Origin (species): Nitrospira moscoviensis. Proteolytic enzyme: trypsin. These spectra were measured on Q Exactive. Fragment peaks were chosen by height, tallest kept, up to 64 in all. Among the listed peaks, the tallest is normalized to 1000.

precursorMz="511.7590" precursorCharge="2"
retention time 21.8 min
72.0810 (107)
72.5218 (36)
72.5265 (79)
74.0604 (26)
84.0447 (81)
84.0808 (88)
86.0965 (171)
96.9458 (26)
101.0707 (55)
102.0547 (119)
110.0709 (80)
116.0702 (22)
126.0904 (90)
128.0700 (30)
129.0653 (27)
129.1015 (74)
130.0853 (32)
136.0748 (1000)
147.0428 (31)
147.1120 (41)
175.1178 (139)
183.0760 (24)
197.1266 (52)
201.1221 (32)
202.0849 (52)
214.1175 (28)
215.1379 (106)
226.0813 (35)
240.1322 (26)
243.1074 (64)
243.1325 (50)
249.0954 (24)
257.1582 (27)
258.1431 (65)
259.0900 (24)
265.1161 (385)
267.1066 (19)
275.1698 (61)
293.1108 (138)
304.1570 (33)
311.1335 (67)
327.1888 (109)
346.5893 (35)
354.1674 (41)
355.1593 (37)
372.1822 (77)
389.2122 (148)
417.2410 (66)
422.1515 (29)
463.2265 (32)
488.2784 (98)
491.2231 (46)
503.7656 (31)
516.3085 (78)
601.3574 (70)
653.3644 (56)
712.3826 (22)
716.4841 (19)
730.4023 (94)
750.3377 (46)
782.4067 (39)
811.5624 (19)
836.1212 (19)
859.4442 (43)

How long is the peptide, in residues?
Peptide length = 8 residues.

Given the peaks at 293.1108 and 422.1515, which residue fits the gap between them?
The gap amounts to 129.0407; the matching residue is glutamate (E) at residue mass 129.0426.

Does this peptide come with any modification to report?
No, there is none to report.

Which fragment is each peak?
147.11 y1 +K | 275.17 y2 +Q | 389.21 y3 +N | 488.28 y4 +V | 601.36 y5 +L | 730.40 y6 +E | 859.44 y7 +E | 293.11 b2 +YE | 422.15 b3 +E | 129.10 y1-H2O | 130.09 y1-NH3 | 257.16 y2-H2O | 258.14 y2-NH3 | 372.18 y3-NH3 | 265.12 a2 | 214.12 int(VN) | 215.14 int(EL-CO) | 243.11 int(NQ) | 243.13 int(EL) | 259.09 int(EE) | 72.08 imm. V | 84.04 imm. E-H2O | 84.08 imm. K-NH3 | 86.10 imm. L/I | 101.07 imm. Q | 102.05 imm. E | 136.07 imm. Y

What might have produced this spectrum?
YEELVNQK (99%)

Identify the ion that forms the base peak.
The identity of the m/z 136.0748 peak is imm. Y: the immonium ion of tyrosine.

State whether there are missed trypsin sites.
There are none.

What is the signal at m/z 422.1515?
The identity of the m/z 422.1515 peak is b3: the first 3 residues (YEE), charge 1+.

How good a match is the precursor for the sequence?
The deviation from the calculated m/z of 511.7613 is -4.5 ppm.